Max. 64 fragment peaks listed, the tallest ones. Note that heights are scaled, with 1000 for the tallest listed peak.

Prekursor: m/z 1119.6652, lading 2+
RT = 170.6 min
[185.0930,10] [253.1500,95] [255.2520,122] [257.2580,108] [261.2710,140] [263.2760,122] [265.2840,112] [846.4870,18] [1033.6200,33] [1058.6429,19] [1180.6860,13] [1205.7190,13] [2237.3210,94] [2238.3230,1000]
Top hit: [TMTpro]-AILEDLVFPSEIVGK[TMTpro] (confidence 60%); alternatively another sequence or form (confidence 40%)
Fragment assignments: 846.4870 [b(5)], 1033.6200 [y(7)], 1058.6429 [b(7)], 1180.6860 [y(8)], 1205.7190 [b(8)], 2238.3230 [precursor]

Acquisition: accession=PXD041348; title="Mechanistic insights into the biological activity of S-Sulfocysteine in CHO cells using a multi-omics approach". Derived from Cricetulus griseus. The sample: run type: fraction series; strain: CHO-K1 GS; material: cells; extract: tryptic peptides, high pH reversed-phase fraction; fraction: fraction 3. The protease used was trypsin. Analysis was carried out on timsTOF Pro.